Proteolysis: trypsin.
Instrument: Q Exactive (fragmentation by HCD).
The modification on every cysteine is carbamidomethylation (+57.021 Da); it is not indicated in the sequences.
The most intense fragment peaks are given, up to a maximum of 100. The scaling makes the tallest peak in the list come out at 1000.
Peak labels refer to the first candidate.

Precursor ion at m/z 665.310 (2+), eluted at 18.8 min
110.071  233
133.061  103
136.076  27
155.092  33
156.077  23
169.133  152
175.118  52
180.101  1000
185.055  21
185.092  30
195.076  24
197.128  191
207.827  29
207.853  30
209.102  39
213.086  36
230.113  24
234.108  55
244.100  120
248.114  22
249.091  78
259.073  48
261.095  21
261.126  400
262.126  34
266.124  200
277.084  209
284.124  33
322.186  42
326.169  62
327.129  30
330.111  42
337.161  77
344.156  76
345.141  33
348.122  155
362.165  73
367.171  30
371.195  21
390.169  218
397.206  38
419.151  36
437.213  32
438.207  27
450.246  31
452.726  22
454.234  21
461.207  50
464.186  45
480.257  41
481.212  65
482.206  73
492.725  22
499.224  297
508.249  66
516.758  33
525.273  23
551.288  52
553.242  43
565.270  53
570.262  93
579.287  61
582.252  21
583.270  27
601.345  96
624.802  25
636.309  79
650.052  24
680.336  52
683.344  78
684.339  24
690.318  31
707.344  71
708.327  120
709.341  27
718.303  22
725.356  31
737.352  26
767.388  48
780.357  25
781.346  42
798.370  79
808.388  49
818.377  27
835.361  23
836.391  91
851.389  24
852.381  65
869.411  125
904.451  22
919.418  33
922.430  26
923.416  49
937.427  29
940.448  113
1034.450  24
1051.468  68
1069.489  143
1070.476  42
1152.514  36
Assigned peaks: 133.061 y1+, 234.108 y2+, 362.165 y3+, 499.224 y4+, 570.262 y5+, 683.344 y6+, 798.370 y7+, 869.411 y8+, 940.448 y9+, 1069.489 y10+, 261.126 b2+, 390.169 b3+, 461.207 b4+, 344.156 y3-H2O+, 345.141 y3-NH3+, 481.212 y4-H2O+, 780.357 y7-H2O+, 781.346 y7-NH3+, 852.381 y8-NH3+, 922.430 y9-H2O+, 923.416 y9-NH3+, 197.128 b2-CH4SO+, 326.169 b3-CH4SO+, 397.206 b4-CH4SO+, 583.270 b6-CH4SO+, 767.388 b8-CH4SO+, 904.451 b9-CH4SO+, 322.186 internal-LAH, 330.111 internal-M[Oxidation]EA-H2O, 337.161 internal-AHQ, 348.122 internal-M[Oxidation]EA, 367.171 internal-HQT, 371.195 internal-AADL, 437.213 internal-DLAH, 438.207 internal-AHQT, 450.246 internal-LAHQ, 110.071 imm H
Sequences that fit: {"IM[Oxidation]EAADLAHQTN": "high"}
Monoisotopic mass: 1328.6031 Da
Backbone bonds with an ion: 10 of 11
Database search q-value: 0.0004
Observed mass: 1328.605 Da